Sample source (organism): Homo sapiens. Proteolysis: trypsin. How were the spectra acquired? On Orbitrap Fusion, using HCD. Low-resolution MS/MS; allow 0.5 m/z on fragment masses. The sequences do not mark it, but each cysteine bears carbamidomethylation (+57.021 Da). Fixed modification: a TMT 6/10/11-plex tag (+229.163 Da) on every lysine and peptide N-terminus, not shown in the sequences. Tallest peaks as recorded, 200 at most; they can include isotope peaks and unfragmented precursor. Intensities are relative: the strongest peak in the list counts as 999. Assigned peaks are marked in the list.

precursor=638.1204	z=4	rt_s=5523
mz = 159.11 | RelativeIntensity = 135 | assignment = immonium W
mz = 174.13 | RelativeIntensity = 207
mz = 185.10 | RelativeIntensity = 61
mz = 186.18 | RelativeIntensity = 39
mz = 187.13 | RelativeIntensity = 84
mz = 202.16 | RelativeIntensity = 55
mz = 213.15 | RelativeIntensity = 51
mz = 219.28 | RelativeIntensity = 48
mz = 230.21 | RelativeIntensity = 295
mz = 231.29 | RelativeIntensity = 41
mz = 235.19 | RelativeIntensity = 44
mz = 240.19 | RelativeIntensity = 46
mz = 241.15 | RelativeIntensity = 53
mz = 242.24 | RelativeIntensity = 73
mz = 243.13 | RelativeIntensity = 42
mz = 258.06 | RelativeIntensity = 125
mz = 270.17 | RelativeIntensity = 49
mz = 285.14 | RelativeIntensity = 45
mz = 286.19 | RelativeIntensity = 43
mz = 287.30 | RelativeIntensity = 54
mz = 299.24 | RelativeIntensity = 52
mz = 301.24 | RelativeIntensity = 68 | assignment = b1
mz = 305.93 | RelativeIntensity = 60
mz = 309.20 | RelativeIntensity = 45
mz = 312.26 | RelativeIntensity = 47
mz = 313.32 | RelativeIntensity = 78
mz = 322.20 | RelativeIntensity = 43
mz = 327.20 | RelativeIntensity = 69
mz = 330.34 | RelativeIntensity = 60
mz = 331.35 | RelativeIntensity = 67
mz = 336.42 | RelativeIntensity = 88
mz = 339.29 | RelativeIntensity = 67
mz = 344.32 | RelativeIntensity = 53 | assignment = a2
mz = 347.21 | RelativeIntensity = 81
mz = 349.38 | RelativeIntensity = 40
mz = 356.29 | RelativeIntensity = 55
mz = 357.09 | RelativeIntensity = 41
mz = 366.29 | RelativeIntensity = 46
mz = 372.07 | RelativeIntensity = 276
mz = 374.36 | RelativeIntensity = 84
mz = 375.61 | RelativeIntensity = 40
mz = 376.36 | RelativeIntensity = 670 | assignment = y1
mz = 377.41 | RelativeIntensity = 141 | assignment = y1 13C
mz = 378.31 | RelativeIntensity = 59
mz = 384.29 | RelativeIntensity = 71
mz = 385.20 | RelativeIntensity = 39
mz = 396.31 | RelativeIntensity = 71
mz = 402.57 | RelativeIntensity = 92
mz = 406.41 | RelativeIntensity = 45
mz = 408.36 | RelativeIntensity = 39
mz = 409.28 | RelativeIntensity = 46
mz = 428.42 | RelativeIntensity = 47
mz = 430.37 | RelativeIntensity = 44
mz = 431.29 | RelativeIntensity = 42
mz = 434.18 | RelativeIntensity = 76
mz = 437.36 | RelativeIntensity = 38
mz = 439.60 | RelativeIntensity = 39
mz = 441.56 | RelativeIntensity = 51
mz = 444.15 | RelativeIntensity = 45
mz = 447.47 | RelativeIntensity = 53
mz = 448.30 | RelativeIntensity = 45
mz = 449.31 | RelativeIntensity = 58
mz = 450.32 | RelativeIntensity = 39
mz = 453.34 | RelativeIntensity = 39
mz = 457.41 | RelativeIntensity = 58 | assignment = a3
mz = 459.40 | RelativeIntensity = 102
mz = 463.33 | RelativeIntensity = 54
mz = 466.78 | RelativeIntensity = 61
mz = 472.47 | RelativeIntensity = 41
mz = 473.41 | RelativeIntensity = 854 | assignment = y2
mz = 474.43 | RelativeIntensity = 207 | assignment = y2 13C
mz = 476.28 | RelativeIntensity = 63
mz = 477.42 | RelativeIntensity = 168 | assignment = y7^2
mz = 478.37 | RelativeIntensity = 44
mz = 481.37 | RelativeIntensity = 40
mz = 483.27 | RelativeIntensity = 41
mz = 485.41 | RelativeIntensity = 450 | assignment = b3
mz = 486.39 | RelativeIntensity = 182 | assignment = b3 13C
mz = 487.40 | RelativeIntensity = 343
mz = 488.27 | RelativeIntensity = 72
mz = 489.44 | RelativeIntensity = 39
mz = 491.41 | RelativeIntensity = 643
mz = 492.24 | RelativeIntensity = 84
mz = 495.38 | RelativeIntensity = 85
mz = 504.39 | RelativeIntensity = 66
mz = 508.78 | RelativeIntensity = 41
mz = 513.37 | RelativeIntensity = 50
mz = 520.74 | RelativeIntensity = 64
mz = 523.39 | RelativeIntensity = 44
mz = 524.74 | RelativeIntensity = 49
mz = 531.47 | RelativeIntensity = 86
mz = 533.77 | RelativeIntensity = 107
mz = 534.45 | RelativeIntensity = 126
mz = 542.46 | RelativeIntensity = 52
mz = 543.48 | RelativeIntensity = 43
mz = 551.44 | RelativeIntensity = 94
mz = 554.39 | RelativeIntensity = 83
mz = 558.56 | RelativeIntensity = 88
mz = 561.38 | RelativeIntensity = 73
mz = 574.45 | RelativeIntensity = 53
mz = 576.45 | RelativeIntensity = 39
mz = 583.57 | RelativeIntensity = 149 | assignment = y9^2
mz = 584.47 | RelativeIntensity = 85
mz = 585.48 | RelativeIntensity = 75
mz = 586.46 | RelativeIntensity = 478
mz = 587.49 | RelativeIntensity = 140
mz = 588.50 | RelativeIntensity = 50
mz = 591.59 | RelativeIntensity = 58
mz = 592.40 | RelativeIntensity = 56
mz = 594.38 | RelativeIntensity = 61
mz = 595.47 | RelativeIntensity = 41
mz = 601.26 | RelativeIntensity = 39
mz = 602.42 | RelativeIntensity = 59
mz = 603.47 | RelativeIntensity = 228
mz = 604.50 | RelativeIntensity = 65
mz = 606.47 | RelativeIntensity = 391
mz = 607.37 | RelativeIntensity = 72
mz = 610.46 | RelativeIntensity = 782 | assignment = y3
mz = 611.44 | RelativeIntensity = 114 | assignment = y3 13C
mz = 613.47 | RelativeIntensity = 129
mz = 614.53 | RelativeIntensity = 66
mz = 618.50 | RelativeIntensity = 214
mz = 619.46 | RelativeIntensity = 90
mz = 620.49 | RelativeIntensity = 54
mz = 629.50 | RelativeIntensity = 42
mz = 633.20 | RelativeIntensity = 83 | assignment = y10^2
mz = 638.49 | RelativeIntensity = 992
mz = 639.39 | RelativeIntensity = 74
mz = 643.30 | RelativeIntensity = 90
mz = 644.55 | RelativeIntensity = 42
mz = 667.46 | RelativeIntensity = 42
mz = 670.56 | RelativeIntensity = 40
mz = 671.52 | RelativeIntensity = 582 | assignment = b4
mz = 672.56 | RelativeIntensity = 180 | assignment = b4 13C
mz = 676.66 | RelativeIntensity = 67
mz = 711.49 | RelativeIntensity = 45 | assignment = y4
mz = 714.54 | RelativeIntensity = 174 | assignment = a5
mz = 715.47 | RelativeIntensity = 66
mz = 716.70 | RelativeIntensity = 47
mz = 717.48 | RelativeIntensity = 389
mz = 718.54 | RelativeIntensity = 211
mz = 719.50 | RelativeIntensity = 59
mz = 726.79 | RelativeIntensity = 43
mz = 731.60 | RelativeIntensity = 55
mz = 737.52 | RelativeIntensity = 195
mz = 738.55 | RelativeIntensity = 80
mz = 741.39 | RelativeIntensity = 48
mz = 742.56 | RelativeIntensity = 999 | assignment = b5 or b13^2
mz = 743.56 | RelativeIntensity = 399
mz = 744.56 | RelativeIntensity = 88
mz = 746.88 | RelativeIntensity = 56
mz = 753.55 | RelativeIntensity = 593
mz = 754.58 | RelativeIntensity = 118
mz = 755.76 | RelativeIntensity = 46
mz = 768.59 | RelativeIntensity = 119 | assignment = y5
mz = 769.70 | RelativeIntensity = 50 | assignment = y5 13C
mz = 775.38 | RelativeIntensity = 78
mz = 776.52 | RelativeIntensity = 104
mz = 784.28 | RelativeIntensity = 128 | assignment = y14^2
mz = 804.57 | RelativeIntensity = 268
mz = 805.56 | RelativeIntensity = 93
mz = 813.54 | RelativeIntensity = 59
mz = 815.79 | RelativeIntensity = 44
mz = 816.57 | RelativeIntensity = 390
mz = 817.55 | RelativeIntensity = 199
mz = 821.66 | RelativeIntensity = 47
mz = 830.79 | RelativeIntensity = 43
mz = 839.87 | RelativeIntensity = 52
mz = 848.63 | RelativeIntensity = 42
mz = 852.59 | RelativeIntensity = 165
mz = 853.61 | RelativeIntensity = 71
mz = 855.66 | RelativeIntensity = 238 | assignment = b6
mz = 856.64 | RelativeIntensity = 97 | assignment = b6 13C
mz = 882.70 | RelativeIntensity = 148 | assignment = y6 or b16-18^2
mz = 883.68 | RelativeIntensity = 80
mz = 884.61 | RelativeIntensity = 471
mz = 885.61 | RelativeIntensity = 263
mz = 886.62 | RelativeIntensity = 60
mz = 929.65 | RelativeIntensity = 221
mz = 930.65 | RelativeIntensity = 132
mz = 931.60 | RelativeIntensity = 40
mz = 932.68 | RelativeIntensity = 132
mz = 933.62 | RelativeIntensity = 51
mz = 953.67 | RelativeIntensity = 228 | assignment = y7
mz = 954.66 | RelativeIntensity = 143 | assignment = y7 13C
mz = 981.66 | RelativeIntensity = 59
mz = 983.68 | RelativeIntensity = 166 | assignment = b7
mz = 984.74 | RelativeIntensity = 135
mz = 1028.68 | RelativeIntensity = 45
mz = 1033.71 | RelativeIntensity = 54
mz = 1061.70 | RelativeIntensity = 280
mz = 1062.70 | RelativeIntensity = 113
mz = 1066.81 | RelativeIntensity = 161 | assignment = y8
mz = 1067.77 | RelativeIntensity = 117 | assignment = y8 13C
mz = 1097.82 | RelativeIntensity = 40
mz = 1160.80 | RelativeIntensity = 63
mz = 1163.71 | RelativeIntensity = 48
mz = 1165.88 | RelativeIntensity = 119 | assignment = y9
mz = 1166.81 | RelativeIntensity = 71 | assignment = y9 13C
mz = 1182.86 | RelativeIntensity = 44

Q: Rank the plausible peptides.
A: AALWALQGGTSVVIANGTHPK
Posterior probability: 99%

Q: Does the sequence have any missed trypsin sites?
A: Count: 0.

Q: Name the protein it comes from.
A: Delta-1-pyrroline-5-carboxylate synthase (ALDH18A1, P54886), residues 314 to 334.